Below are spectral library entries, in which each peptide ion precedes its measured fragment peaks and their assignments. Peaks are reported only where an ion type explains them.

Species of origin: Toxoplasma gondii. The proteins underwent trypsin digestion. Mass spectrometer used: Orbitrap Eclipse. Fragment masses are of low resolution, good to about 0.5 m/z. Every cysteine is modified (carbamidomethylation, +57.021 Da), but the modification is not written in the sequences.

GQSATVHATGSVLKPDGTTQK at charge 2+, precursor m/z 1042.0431
258.1 72 y2-NH3
275.1 76 y2
326.2 71 b4-H2O
376.2 94 y3
427.3 78 b5-H2O
526.4 95 b6-H2O
534.3 327 y5
535.3 117 y5 M+1
649.4 90 y6
653.4 143 a7
666.4 73 y13++
681.4 231 b7
682.5 114 b7 M+1
728.5 110 y7-H2O
729.5 113 y7-NH3
746.5 999 y7
747.5 363 y7 M+1
752.5 304 b8
753.4 144 b8 M+1
761.7 132 y15-H2O++
820.2 83 y16++
853.6 90 b9
874.7 225 y8
949.9 73 y19++
987.8 165 y9
1033.4 274 precursor-H2O++
1078.7 78 b12-H2O
1209.8 195 b13
1210.7 140 b13 M+1
1230.8 113 y12
1331.9 220 y13
1332.9 115 y13 M+1
1337.9 210 b14
1338.8 165 b14 M+1
1402.9 164 y14
1403.9 143 y14 M+1
1522.9 72 y15-NH3
1540.0 199 y15
1541.0 160 y15 M+1
Estimated confidence: 0.99